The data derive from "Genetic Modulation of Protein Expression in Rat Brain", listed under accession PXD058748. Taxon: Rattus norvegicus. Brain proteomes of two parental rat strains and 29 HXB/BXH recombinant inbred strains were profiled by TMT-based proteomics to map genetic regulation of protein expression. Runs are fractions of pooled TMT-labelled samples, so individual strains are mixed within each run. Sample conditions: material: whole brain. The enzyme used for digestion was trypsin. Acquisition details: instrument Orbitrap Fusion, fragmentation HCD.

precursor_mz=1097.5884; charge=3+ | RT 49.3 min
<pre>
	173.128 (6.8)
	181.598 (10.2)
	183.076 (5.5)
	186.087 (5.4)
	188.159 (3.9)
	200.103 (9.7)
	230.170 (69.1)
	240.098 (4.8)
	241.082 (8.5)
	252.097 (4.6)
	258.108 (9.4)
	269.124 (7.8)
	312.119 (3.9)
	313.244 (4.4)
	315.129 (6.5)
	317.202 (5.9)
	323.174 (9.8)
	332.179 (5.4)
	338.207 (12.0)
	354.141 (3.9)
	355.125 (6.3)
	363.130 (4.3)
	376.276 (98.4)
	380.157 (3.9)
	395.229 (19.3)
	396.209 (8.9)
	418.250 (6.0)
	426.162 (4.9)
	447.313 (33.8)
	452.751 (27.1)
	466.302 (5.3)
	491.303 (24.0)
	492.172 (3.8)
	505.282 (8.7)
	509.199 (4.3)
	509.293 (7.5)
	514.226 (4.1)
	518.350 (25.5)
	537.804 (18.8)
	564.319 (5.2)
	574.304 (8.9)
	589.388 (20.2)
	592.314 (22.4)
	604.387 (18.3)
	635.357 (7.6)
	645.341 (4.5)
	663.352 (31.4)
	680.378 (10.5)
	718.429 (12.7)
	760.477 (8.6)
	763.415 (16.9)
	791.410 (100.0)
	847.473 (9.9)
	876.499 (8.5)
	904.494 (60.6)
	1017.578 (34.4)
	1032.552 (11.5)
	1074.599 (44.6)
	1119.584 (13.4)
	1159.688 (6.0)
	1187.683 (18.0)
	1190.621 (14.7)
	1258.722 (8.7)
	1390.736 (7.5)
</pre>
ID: [TMT6plex]-STSSAQLLGLAQENATVSIASGQEEAAAK[TMT6plex], 99%
Chemical formula: C133[13C]8H238N36[15N]2O51; Precursor mass error: +0.8 ppm; Matched intensity: 74%; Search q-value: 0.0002; From protein: Protein phosphatase 1 regulatory subunit 21 (Ppp1r21, F1LYZ8); Protein positions: 606-634; Stretches of unproven order: Q12-V17, S18-I19, G22-Q23
Fragment assignments: y1+ +K[TMT6plex] (376.276); y2+ +A (447.313); y3+ +A (518.350); y4+ +A (589.388); y5+ +E (718.429); y6+ +E (847.473); y8+ +GQ (1032.552); y9+ +S (1119.584); y10+ +A (1190.621); y12+ +SI (1390.736); b1+ +[TMT6plex]-S (317.202); b2+ +T (418.250); b3+ +S (505.282); b4+ +S (592.314); b5+ +A (663.352); b6+ +Q (791.410); b7+ +L (904.494); b8+ +L (1017.578); b9+ +G (1074.599); b10+ +L (1187.683); b11+ +A (1258.722); b4-H2O+ (574.304); b5-H2O+ (645.341); a4+ (564.319); a5+ (635.357); a6+ (763.415); a7+ (876.499); a10+ (1159.688); internal NA (186.087); internal AQ (200.103); internal QE-H2O (240.098); internal QE (258.108); internal ENA (315.129); intact tag (230.170)